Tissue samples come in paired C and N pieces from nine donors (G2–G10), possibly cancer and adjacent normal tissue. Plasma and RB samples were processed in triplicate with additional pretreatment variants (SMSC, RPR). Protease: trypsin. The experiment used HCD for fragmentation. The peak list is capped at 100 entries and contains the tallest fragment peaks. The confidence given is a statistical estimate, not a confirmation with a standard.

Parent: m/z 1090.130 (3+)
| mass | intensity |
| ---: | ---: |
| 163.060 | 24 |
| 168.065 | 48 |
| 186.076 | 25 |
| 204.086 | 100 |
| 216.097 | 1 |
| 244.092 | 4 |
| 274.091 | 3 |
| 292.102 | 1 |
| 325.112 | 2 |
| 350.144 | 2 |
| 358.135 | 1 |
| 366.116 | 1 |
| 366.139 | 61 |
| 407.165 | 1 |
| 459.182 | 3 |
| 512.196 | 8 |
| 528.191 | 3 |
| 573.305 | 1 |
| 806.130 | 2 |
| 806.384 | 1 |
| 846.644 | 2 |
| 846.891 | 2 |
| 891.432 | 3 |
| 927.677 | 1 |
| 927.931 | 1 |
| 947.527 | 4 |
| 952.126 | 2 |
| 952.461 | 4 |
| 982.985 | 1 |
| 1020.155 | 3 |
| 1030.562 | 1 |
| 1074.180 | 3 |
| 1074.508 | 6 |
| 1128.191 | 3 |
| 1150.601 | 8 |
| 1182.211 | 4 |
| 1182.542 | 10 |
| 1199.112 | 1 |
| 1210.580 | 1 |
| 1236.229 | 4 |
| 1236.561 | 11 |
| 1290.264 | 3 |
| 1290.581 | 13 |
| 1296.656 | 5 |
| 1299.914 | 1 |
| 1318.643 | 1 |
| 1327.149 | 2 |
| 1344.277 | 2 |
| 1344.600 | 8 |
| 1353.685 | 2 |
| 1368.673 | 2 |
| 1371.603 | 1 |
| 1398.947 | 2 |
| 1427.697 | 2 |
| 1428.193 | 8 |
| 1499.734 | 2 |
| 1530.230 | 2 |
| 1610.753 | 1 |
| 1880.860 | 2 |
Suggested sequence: unknown